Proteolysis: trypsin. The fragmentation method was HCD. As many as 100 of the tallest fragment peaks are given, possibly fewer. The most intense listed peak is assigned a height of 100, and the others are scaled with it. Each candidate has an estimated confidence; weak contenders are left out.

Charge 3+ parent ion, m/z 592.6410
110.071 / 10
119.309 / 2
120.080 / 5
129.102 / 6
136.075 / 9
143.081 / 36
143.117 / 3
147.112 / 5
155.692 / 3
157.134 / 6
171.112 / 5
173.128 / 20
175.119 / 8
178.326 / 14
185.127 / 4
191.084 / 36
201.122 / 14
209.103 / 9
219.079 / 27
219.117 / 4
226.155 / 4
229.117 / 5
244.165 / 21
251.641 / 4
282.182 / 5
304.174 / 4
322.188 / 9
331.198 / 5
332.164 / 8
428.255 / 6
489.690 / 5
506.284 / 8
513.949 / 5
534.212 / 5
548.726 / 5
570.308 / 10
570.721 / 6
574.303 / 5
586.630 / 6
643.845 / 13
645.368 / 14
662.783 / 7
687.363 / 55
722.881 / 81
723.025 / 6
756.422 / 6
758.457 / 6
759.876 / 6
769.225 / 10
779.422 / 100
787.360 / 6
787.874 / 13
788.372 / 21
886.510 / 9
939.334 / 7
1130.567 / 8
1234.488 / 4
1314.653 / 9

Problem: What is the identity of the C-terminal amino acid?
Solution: Lysine, i.e. K.

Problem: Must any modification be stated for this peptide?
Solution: No modification to report.

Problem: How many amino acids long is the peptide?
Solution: Peptide length = 16 residues.

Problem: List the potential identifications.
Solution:
* SMLASFQGRPQELSPK - 99%

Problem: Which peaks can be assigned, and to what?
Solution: 120.080 immonium F, 129.102 y1-H2O, 147.112 y1, 157.134 internal LA-CO, 173.128 internal LS-CO, 185.127 internal LA, 191.084 a2, 201.122 internal LS, 219.079 b2, 226.155 y2-H2O, 244.165 y2, 331.198 y3, 332.164 b3, 506.284 y9++, 570.308 y10++, 643.845 y11++, 687.363 y12++, 722.881 y13++, 779.422 y14++

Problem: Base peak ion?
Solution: Identity of m/z 779.422: y14++ - the last 14 residues (LASFQGRPQELSPK), charge 2+.